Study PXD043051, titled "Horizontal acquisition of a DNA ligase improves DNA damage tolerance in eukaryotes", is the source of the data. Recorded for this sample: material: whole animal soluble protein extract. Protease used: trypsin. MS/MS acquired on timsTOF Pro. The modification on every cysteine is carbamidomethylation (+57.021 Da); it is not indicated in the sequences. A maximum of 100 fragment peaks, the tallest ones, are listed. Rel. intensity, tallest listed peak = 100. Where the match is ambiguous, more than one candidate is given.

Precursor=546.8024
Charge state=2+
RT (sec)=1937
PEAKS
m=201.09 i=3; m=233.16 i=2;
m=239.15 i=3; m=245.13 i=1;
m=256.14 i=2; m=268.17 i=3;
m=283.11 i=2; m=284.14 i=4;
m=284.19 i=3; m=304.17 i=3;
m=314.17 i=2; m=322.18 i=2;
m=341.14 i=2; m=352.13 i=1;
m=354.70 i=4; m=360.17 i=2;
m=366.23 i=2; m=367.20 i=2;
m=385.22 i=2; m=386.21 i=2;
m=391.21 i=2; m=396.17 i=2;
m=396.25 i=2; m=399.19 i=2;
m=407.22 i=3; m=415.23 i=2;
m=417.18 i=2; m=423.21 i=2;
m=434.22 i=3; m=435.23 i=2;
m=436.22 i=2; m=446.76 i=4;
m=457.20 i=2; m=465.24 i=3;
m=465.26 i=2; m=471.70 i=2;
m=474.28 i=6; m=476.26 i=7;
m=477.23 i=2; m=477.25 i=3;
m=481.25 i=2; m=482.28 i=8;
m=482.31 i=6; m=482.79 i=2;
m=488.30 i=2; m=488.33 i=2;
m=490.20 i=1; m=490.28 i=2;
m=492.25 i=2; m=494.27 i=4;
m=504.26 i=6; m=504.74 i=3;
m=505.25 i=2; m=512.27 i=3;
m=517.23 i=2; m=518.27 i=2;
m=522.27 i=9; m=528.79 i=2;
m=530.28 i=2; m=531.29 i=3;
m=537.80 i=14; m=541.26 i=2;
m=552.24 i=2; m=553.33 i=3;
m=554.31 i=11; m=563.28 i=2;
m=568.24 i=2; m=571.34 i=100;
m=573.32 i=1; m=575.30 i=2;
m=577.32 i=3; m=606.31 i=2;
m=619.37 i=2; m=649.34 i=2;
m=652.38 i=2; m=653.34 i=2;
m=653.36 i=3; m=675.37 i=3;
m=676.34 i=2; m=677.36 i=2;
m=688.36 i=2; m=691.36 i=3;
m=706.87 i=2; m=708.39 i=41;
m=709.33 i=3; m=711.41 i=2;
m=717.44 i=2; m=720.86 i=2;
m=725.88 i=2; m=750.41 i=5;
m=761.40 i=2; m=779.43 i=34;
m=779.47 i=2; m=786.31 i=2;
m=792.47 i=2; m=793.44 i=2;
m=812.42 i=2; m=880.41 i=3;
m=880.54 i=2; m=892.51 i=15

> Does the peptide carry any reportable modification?
No, there is none to report.

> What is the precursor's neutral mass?
1091.590 Da [(m/z − 1.00728) × 2].

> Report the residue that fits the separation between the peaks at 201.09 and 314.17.
Gap of 113.08 observed, consistent with residue mass 113.08 for leucine or isoleucine (L/I).

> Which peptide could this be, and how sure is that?
EALAHPWIR 0.99

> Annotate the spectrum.
571.34: y4
708.39: y5
779.43: y6
892.51: y7
537.80: precursor-H2O++
554.31: y4-NH3
522.27: b5
482.28: y8++
474.28: y3
504.26: b5-H2O
494.27: a5
354.70: y5++
446.76: y7++
691.36: y5-NH3
201.09: b2
553.33: y4-H2O
322.18: int(LAH)
314.17: b3
367.20: b4-H2O